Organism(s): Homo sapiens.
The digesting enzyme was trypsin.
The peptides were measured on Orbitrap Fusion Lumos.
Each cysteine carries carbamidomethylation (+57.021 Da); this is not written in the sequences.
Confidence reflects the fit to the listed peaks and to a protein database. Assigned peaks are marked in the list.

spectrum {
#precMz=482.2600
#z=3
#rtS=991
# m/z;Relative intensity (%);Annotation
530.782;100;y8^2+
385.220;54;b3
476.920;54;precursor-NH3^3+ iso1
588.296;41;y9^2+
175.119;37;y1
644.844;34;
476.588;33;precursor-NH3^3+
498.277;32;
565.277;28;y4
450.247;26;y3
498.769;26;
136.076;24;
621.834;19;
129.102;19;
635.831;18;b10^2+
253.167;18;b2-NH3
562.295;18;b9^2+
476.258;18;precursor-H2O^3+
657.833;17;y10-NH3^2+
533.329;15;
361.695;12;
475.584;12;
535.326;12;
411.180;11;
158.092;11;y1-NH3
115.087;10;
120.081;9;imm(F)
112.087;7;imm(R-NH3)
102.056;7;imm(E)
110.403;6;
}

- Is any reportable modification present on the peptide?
  No, nothing to report.

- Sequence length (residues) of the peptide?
  It has 11 residues.

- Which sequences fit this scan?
  LRDLPERDQFR
ID confidence: near certain

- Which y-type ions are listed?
  y1, y3, y4, y8 and y9.

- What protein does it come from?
  U3 small nucleolar ribonucleoprotein protein IMP3 (IMP3, Q9NV31), residues 62 to 72.